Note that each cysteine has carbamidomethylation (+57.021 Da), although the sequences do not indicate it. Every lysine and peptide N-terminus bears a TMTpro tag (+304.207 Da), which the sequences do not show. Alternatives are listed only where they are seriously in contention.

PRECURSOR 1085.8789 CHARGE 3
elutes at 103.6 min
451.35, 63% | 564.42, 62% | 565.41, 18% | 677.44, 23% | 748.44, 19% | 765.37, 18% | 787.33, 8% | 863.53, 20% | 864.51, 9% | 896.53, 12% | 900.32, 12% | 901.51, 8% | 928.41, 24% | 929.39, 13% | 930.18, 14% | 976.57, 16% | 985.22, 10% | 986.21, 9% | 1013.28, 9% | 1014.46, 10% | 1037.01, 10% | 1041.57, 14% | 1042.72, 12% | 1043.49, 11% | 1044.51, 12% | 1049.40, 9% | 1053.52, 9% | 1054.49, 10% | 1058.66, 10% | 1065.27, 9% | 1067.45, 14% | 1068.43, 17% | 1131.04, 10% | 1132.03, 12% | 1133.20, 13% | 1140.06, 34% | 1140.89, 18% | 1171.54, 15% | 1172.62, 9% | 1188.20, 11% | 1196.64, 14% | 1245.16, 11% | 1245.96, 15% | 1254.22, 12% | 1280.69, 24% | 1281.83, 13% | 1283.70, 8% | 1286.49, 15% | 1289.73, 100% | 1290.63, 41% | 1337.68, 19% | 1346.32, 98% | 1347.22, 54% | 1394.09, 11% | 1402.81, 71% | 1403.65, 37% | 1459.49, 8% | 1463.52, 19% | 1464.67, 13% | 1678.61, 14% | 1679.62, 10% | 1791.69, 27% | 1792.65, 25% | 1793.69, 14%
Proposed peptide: AFELYDQDGN(+0.98)GYIDENELDALLK picked at isotope +1 (90%)
Formula: C133[13C]14H222N28[15N]4O50 | Calculated monoisotopic mass: 3253.6164 Da | Intensity explained: 61% | Backbone bonds with an ion: 12 of 22 | Organism: Homo sapiens | Order not shown by the fragments: A1-L4, D6-Q7, G9-Y12, D14-E17
Fragment ions: 451.35 (y1), 564.42 (y2), 677.44 (y3), 748.44 (y4), 863.53 (y5), 976.57 (y6), 985.22 (y15²⁺), 765.37 (b4), 928.41 (b5), 1171.54 (b7), 1286.49 (b8), 1678.61 (b12), 1791.69 (b13), 896.53 (b13²⁺), 1140.06 (b17²⁺), 1196.64 (b18²⁺), 1254.22 (b19²⁺), 1289.73 (b20²⁺), 1346.32 (b21²⁺), 1402.81 (b22²⁺), 1131.04 (b17-H2O²⁺), 1245.16 (b19-H2O²⁺), 1280.69 (b20-H2O²⁺), 565.41 (y2 13C), 864.51 (y5 13C), 929.39 (b5 13C), 1172.62 (b7 13C), 1679.62 (b12 13C), 1792.65 (b13 13C)

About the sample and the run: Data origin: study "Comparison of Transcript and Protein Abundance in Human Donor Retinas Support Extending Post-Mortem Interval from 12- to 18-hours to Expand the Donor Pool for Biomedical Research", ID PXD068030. The sample under study is from Homo sapiens. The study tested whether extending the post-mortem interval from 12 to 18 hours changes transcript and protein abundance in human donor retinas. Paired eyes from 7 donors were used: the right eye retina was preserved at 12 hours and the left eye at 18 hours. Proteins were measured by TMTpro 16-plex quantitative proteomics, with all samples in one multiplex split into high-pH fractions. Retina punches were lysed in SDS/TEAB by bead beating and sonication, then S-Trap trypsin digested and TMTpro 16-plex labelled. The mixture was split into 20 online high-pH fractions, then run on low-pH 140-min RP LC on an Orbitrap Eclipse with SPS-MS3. Sample details: material: retina (macular punch inferior to fovea); mixed in multiplex: post-mortem interval 12 h and 18 h, 7 donors; fraction: high pH fraction 21% acetonitrile. The protein sample was treated with trypsin for digestion. Spectra were acquired by CID fragmentation; the instrument was Orbitrap Eclipse. MS2 resolution: low (0.5 m/z tolerance).